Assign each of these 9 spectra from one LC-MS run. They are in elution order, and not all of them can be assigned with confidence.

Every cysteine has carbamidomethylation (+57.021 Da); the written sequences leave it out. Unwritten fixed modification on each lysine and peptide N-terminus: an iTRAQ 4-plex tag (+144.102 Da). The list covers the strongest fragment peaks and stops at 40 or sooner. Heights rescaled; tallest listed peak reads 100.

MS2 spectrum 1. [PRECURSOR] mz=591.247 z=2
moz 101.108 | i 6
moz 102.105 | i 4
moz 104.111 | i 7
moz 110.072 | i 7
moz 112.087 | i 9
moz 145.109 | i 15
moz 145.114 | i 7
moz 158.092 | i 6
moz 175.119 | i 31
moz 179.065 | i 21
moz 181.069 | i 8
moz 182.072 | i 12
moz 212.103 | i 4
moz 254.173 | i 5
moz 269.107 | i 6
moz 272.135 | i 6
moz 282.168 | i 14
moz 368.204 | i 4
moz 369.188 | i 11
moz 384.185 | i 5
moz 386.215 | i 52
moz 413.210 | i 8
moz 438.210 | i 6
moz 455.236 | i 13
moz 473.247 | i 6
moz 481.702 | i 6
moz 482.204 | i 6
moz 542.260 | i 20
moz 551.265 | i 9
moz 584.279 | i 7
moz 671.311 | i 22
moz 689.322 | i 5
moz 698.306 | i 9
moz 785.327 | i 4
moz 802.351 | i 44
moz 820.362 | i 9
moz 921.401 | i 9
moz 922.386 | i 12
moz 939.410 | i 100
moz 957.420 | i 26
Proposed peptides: {"HMSES[+79.9663]PNR": "probable"}
Explained peaks:
y3+ 386.215
y7-H3PO4+ 802.351
y1+ 175.119
y6-H3PO4+ 671.311
p-H3PO4++ 542.260
cleaved tag 145.109
b1+ 282.168
y4-H3PO4+ 455.236
y3-NH3+ 369.188
Imm-R-NH3 112.087
b5-H3PO4+ 698.306
b2+ 413.210
y5-H3PO4+ 584.279
Imm-H 110.072
y2-NH3+ 272.135
y1-NH3+ 158.092
a1+ 254.173
y3-H2O+ 368.204
internal PN 212.103

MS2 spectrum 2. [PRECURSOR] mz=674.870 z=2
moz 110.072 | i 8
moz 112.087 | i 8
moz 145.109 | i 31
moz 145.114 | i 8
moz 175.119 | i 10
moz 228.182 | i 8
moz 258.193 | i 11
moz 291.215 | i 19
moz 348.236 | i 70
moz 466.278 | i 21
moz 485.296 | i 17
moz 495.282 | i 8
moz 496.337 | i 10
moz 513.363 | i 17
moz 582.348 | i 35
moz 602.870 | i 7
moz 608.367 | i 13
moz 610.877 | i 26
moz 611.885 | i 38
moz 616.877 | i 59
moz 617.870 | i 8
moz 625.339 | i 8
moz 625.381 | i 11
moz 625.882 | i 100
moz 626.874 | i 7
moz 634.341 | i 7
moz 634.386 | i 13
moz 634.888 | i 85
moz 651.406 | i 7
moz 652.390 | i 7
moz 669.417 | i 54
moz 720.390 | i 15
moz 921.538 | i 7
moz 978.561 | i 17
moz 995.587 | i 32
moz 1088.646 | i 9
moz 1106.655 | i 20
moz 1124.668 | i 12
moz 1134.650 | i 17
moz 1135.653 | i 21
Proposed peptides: {"LVRSS[+79.9663]PHGK": "probable", "LVRS[+79.9663]SPHGK": "unlikely"}
The site of the modification is ambiguous.
Explained peaks, assuming the first:
p-H3PO4++ 625.882
y2+ 348.236
b5-H3PO4+ 669.417
y4+ 582.348
cleaved tag 145.109
y1+ 291.215
b3+ 513.363
y3+ 485.296
b1+ 258.193
b3-NH3+ 496.337
Imm-R-NH3 112.087
Imm-H 110.072

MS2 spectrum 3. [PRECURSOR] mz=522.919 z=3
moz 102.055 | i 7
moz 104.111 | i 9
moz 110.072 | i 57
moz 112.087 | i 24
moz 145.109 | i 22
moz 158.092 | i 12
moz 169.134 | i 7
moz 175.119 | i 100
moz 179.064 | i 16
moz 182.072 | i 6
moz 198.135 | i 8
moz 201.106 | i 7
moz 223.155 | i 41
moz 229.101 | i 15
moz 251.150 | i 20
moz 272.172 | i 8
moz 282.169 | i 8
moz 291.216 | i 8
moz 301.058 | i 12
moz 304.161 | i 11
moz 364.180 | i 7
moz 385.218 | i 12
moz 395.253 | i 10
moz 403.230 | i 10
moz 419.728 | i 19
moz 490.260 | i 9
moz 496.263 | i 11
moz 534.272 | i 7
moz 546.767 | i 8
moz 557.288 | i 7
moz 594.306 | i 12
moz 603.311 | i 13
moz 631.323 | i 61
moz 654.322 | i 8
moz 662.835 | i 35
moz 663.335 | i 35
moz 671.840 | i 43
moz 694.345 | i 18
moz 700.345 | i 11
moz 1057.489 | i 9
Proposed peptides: {"HIMSRS[+79.9663]PMVER": "confident"}
Explained peaks:
y1+ 175.119
y5+ 631.323
Imm-H 110.072
Imm-R-NH3 112.087
cleaved tag 145.109
b6-H3PO4++ 419.728
internal PM 229.101
y1-NH3+ 158.092
b5++ 385.218
y10-H3PO4++ 594.306
y2+ 304.161
y6-H3PO4+ 700.345
b2+ 395.253
y3+ 403.230
p-H3PO4+++ 490.260
b1+ 282.169
Imm-E 102.055
internal PM-CO 201.106
y4+ 534.272

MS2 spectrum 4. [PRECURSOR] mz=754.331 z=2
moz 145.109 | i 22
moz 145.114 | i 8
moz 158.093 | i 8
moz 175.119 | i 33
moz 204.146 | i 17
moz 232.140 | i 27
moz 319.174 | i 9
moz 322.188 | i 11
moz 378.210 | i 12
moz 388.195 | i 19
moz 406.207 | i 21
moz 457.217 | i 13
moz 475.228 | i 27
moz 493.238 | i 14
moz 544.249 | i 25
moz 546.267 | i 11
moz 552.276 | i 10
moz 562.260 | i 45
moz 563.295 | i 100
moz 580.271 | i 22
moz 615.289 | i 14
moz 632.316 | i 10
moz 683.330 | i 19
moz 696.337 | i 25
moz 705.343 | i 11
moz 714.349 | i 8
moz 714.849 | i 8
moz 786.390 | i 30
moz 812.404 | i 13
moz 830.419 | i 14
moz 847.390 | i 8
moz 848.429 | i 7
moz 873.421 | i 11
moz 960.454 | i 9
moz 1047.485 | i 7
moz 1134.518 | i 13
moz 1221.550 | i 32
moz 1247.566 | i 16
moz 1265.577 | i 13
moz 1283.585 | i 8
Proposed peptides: {"SSSSSPTS[+79.9663]PGSFR": "probable"}
Explained peaks:
y5+ 563.295
b5-H2O+ 562.260
y1+ 175.119
b4-H2O+ 475.228
b1+ 232.140
cleaved tag 145.109
b5+ 580.271
b3+ 406.207
b3-H2O+ 388.195
a1+ 204.146
y8-H3PO4+ 830.419
b4+ 493.238
a3+ 378.210
p-H3PO4++ 705.343
y5-NH3+ 546.267
y2+ 322.188
a5+ 552.276
y6-H3PO4+ 632.316
b2+ 319.174
b8-H3PO4+ 847.390
y1-NH3+ 158.093

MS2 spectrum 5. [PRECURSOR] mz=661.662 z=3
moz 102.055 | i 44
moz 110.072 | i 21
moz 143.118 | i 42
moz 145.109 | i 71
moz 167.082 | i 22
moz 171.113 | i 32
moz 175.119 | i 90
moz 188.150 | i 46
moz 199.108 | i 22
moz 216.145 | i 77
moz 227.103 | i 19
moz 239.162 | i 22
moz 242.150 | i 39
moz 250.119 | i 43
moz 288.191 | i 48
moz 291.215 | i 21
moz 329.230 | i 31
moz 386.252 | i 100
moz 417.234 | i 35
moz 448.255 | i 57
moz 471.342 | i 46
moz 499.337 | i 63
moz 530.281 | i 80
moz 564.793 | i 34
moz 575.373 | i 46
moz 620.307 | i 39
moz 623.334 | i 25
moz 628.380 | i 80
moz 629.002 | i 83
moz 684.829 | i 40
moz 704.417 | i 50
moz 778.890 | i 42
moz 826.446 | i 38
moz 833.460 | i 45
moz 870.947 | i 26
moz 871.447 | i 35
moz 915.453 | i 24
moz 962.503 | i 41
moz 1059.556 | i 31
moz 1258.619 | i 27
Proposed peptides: {"ALGLEES[+79.9663]PEEEGKAR": "confident"}
Explained peaks:
b3+ 386.252
y1+ 175.119
p-H3PO4+++ 629.002
b5+ 628.380
y8++ 530.281
b1+ 216.145
cleaved tag 145.109
b4+ 499.337
y5+ 704.417
y4++ 288.191
a4+ 471.342
y4+ 575.373
a1+ 188.150
y6+ 833.460
Imm-E 102.055
y13-H3PO4++ 778.890
internal LG-CO 143.118
y7+ 962.503
b7-H3PO4+ 826.446
y6++ 417.234
y9-H3PO4++ 564.793
internal LG 171.113
y8+ 1059.556
b2+ 329.230
internal PE-CO 199.108
internal PE 227.103

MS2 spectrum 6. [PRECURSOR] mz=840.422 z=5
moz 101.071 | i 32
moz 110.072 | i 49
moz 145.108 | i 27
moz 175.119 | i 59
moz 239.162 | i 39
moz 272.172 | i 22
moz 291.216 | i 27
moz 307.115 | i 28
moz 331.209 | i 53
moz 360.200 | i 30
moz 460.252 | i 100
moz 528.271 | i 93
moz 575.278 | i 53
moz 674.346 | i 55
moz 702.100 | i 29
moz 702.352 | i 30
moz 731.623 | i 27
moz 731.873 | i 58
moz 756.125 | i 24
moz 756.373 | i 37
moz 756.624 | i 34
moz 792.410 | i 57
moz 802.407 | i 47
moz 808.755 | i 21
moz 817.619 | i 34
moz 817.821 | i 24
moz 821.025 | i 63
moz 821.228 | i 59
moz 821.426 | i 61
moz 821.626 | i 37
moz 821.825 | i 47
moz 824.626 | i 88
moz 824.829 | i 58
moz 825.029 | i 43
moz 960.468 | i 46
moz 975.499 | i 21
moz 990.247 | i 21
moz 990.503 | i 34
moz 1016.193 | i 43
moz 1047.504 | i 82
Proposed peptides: {"GGTPAGSTRGS[+79.9663]PTRPNPPVRNLHQSGFSLSGTQVDEGVR": "possible", "GGTPAGS[+79.9663]TRGSPTRPNPPVRNLHQSGFSLSGTQVDEGVR": "unlikely", "GGTPAGST[+79.9663]RGSPTRPNPPVRNLHQSGFSLSGTQVDEGVR": "unlikely"}
The site of the modification is ambiguous.
Explained peaks, assuming the first:
y4+ 460.252
b11-H3PO4++ 528.271
y10+ 1047.504
y1+ 175.119
y6+ 674.346
y3+ 331.209
y5+ 575.278
Imm-H 110.072
y7+ 802.407
y9+ 960.468
Imm-Q 101.071
b3+ 360.200
cleaved tag 145.108

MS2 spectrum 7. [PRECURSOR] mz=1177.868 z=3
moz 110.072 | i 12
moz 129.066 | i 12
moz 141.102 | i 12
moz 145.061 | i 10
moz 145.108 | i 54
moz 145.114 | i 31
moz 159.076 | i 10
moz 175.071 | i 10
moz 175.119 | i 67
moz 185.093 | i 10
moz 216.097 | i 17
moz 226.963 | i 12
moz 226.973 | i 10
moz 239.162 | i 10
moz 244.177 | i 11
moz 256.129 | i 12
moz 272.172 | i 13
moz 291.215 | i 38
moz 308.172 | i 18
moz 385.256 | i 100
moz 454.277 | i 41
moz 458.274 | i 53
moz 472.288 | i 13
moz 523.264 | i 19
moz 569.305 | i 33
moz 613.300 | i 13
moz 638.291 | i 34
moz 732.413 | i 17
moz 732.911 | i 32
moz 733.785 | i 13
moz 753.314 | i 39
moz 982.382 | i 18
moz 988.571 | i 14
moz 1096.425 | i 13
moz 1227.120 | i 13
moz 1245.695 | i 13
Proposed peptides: {"YSQDDNDGGSSSSGASSVAGSQGTVFKDS[+79.9663]PLR": "probable"}
Explained peaks:
y3+ 385.256
y1+ 175.119
cleaved tag 145.108
y4-H3PO4+ 454.277
b5+ 753.314
b4+ 638.291
y5-H3PO4+ 569.305
b3+ 523.264
b1+ 308.172
b7+ 982.382
internal SQ 216.097
y7-H3PO4+ 988.571
y10-H3PO4+ 1245.695
b9+ 1096.425
internal GA 129.066
internal GS 145.061
internal SS 175.071
internal AS 159.076

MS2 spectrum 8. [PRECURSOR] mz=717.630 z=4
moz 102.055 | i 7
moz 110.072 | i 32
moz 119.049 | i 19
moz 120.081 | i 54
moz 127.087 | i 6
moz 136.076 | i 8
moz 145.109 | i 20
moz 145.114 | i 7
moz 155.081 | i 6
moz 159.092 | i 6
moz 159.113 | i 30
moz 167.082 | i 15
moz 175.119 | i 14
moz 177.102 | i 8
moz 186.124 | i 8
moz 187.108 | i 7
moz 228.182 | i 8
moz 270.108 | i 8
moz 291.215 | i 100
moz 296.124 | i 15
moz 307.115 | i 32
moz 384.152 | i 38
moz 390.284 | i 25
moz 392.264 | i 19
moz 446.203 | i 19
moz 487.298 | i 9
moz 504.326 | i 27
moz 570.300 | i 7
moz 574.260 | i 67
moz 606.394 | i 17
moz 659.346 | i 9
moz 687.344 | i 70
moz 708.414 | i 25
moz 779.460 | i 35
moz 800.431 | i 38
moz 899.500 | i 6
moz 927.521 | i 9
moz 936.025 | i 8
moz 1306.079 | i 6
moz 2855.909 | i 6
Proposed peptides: {"EGDQLIVPSEPTKS[+79.9663]PESVTLTK": "possible", "EGDQLIVPSEPTKSPES[+79.9663]VTLTK": "unlikely", "EGDQLIVPSEPT[+79.9663]KSPESVTLTK": "unlikely"}
The site of the modification is ambiguous.
Explained peaks, assuming the first:
y1+ 291.215
b5+ 687.344
b4+ 574.260
b6+ 800.431
y12-H3PO4++ 779.460
internal SV-CO 159.113
cleaved tag 145.109
y2+ 392.264
b3+ 446.203
y4+ 606.394
a5+ 659.346
y15-H3PO4++ 936.025
Imm-E 102.055
internal SV 187.108
b7+ 899.500

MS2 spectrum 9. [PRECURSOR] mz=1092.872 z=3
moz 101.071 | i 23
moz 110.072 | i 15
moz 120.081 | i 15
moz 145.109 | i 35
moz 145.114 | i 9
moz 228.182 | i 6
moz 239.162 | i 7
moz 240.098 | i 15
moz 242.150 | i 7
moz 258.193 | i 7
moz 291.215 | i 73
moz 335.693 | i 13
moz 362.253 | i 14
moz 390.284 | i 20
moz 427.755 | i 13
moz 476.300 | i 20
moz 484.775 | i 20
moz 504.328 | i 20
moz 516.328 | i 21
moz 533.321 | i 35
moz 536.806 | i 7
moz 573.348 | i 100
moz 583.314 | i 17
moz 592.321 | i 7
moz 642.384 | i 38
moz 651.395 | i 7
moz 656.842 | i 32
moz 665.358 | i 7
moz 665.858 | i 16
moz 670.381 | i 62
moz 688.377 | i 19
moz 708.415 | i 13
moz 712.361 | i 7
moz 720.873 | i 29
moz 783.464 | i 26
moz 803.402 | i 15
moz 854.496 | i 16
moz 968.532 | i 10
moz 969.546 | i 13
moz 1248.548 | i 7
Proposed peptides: {"IFAGHIANSQEQLSLQFSNDEDDGPQK": "confident"}
Explained peaks:
y4+ 573.348
y1+ 291.215
b5+ 670.381
a5+ 642.384
b4+ 533.321
cleaved tag 145.109
b11++ 656.842
b12++ 720.873
b6+ 783.464
Imm-Q 101.071
y3+ 516.328
b8++ 484.775
b3+ 476.300
y5+ 688.377
b10-H2O++ 583.314
b7+ 854.496
Imm-H 110.072
Imm-F 120.081
y6+ 803.402
b7++ 427.755
b5++ 335.693
y10+ 1248.548
b12-NH3++ 712.361
b1+ 258.193
b10++ 592.321
internal QL 242.150

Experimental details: Source species: Mus musculus. The study asks how type I interferon (IFN-α) changes protein phosphorylation in the brain. Primary mouse microglia and astrocytes were treated with IFN-α for 0, 5, 15 and 30 min, and cerebella of transgenic GIFN39 mice with brain-targeted IFN-α production were compared with wild-type mice. Conditions were multiplexed with isobaric labels, and peptides were split into phospho-enriched and non-phosphorylated populations with HILIC fractionation. Conditions of this sample: material: primary astrocytes; extract: singly phosphorylated peptides; fraction: 2. The enzyme used for digestion was trypsin. The instrument used was Q Exactive.